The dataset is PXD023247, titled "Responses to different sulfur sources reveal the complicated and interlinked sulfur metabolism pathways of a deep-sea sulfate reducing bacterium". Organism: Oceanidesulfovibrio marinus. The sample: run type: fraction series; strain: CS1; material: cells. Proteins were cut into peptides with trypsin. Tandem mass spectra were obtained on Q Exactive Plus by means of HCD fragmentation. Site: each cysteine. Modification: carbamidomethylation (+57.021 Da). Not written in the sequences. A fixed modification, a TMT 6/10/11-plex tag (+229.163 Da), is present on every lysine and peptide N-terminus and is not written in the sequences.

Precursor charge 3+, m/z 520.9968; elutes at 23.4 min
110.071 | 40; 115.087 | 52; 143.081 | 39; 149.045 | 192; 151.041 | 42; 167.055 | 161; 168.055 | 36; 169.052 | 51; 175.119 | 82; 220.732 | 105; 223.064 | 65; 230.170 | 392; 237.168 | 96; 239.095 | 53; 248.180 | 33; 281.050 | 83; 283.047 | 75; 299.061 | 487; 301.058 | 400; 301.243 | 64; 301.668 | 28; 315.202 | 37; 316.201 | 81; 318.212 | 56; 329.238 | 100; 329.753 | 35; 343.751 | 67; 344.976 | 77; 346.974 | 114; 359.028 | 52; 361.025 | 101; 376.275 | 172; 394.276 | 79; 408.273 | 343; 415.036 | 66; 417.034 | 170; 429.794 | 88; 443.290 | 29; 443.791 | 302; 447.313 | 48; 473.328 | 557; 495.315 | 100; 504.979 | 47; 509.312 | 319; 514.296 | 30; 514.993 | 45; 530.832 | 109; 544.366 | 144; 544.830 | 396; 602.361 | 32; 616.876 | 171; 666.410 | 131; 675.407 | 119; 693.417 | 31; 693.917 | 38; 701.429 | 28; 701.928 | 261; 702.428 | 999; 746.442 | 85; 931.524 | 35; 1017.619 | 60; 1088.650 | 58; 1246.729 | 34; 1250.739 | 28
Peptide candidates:
1. VKEAMAPK: near certain
Mods: only the fixed ones; Precursor error: +0.5 ppm; Intensity explained: 41%; Backbone bonds with an ion: 7 of 7; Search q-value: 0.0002; Protein's organism: Bos taurus; Measured neutral mass: 1559.969 Da; Residues whose order the peaks leave open: none
Annotated peaks:
110.071 | 40 <?>; 115.087 | 52 <?>; 143.081 | 39 <?>; 149.045 | 192 <?>; 151.041 | 42 <?>; 167.055 | 161 <?>; 168.055 | 36 <?>; 169.052 | 51 <?>; 175.119 | 82 <?>; 220.732 | 105 <?>; 223.064 | 65 <?>; 230.170 | 392 <tag ion>; 237.168 | 96 <y2^2>; 239.095 | 53 <?>; 248.180 | 33 <?>; 281.050 | 83 <?>; 283.047 | 75 <?>; 299.061 | 487 <?>; 301.058 | 400 <?>; 301.243 | 64 <a1>; 301.668 | 28 <?>; 315.202 | 37 <?>; 316.201 | 81 <?>; 318.212 | 56 <?>; 329.238 | 100 <b1>; 329.753 | 35 <?>; 343.751 | 67 <b2^2>; 344.976 | 77 <?>; 346.974 | 114 <?>; 359.028 | 52 <?>; 361.025 | 101 <?>; 376.275 | 172 <y1>; 394.276 | 79 <?>; 408.273 | 343 <b3^2>; 415.036 | 66 <?>; 417.034 | 170 <?>; 429.794 | 88 <?>; 443.290 | 29 <?>; 443.791 | 302 <b4^2>; 447.313 | 48 <?>; 473.328 | 557 <y2>; 495.315 | 100 <?>; 504.979 | 47 <?>; 509.312 | 319 <b5^2>; 514.296 | 30 <?>; 514.993 | 45 <parent-H2O^3>; 530.832 | 109 <?>; 544.366 | 144 <y3>; 544.830 | 396 <b6^2>; 602.361 | 32 <?>; 616.876 | 171 <y7^2>; 666.410 | 131 <?>; 675.407 | 119 <y4>; 693.417 | 31 <?>; 693.917 | 38 <?>; 701.429 | 28 <?>; 701.928 | 261 <?>; 702.428 | 999 <?>; 746.442 | 85 <y5>; 931.524 | 35 <?>; 1017.619 | 60 <b5>; 1088.650 | 58 <b6>; 1246.729 | 34 <?>; 1250.739 | 28 <?>